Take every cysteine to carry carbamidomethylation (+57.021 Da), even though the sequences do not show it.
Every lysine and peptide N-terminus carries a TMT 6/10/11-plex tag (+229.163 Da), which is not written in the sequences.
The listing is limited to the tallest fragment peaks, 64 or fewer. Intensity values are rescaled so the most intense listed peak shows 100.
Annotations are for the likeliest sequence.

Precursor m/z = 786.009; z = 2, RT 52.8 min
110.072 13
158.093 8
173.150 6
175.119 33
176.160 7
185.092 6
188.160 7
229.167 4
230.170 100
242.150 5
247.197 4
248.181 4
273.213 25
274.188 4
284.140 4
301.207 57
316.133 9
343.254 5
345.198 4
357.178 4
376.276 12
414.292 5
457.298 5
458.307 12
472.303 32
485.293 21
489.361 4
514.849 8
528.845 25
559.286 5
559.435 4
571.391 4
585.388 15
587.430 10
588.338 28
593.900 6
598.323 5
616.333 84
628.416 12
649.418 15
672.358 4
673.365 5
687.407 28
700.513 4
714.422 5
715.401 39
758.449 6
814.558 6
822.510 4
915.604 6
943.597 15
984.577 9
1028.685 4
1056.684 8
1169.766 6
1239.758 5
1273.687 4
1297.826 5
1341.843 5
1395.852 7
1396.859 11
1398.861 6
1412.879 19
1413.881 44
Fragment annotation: 230.170: cleaved tag, 175.119: y(1), 472.303: b(4)++, 528.845: b(5)++, 585.388: b(6)++, 943.597: b(4), 649.418: b(7)++, 628.416: y(5), 587.430: b(1), 984.577: y(8), 1056.684: b(5), 158.093: y(1)-NH3, 915.604: a(4), 814.558: b(3), 1169.766: b(6), 1297.826: b(7), 559.435: a(1), 274.188: y(2), 1028.685: a(5), 357.178: int(LNE), 700.513: b(2)
Hits:
  KLNEILQVR, 99%
Mods: only the fixed ones
Elemental formula: C65[13C]8H129N17[15N]2O18
Monoisotopic mass: 1569.9972 Da
Matched intensity: 37%
Bonds covered: 8 of 8
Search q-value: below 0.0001

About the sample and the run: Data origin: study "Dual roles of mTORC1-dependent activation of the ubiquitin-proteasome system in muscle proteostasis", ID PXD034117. Organism of origin: Mus musculus. Sample conditions: material: skeletal muscle. The protein sample was treated with trypsin for digestion. Instrument = Q Exactive HF.